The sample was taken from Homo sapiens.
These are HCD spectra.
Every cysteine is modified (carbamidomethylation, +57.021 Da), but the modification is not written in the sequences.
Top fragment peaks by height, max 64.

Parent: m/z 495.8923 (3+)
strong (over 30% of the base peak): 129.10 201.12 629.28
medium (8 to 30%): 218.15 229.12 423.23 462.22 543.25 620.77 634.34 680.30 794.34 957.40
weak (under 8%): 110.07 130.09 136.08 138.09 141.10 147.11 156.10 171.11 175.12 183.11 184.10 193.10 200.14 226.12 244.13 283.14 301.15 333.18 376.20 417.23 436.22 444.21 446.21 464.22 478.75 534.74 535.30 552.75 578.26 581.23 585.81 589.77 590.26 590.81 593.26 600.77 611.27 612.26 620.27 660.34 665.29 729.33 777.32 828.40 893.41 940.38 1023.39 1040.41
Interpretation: DLGDKYNSMEDAK
Est. probability: 99%
Backbone bonds with an ion: 11 of 12; Source protein: Thioredoxin domain-containing protein 5 (TXNDC5, Q8NBS9); Position in protein: 101-113; Organism: Homo sapiens
Fragment matches: y1-H2O = 129.10, y1-NH3 = 130.09, Imm-Y = 136.08, y1 = 147.11, internal-LG = 171.11, y2-H2O = 200.14, a2 = 201.12, y2 = 218.15, b2 = 229.12, internal-DK = 244.13, internal-GDK = 301.15, y3 = 333.18, y4-H2O = 444.21, y4 = 462.22, internal-GDKY = 464.22, y9-NH3^2 = 534.74, y9^2 = 543.25, y5 = 593.26, y10^2 = 600.77, y11-H2O^2 = 620.27, y11-NH3^2 = 620.77, y11^2 = 629.28, y6 = 680.30, y7 = 794.34, b8 = 893.41, y8-NH3 = 940.38, y8 = 957.40